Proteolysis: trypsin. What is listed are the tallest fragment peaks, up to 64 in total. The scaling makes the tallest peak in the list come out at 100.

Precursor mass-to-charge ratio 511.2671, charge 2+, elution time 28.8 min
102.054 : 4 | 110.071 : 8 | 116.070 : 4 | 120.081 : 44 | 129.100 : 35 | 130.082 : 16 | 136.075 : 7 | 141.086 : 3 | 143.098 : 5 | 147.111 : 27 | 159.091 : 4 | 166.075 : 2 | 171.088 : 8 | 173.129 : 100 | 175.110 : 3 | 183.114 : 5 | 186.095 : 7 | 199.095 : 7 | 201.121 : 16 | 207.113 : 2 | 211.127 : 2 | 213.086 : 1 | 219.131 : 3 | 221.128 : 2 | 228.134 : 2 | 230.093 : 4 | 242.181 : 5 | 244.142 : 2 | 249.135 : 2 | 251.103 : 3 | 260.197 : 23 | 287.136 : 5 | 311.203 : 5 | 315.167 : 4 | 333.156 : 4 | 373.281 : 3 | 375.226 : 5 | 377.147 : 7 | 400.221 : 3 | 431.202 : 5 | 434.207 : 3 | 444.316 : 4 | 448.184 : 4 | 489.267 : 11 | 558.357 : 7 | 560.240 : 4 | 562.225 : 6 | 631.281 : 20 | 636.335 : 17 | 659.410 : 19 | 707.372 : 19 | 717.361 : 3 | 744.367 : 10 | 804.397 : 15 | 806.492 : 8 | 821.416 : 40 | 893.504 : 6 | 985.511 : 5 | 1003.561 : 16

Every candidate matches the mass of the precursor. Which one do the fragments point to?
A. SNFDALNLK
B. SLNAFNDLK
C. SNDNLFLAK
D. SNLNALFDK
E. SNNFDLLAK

Option B: SLNAFNDLK.

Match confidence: near certain, 99%
Peak identities: 173.129 is a2; 120.081 is F immonium; 821.416 is y7; 147.111 is y1; 260.197 is y2; 707.372 is y6; 636.335 is y5; 201.121 is b2; 489.267 is y4; 377.147 is internal FND; 375.226 is y3; 183.114 is b2-H2O; 333.156 is internal NAF; 315.167 is b3; 448.184 is internal AFND; 228.134 is internal LN